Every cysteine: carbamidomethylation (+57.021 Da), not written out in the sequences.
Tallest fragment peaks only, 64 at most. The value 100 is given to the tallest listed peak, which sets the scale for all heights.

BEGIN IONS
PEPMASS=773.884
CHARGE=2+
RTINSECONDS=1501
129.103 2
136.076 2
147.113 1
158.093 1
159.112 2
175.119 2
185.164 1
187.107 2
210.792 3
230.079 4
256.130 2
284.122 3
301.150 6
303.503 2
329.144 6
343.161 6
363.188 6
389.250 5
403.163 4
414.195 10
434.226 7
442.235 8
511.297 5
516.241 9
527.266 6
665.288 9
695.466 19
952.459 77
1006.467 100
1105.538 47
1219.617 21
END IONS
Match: GGDVLVSEDAGLASEK - 0.90
Modified residues: none
Chemical formula: C64H107N17O27
Cleavages seen: 7 of 15
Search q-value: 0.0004
Taxon: Chlamydomonas reinhardtii
Residues the ladder does not order: G1-D3, S7-L12, S14-E15
Identified fragments:
y1-H2O 129.103
y1 147.113
internal VS-CO 159.112
internal VS 187.107
b3 230.079
a4 301.150
b4 329.144
y3 363.188
y4 434.226
b5 442.235
y10 1006.467
y11 1105.538

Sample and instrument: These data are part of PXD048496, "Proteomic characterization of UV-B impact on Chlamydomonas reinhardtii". Sample from Chlamydomonas reinhardtii. The sample: material: cells, membrane-enriched pellet; treatment: control (UV-B blocked); time: 16 h; medium: High Salt Medium. Proteins were digested with trypsin. Run on Q Exactive HF.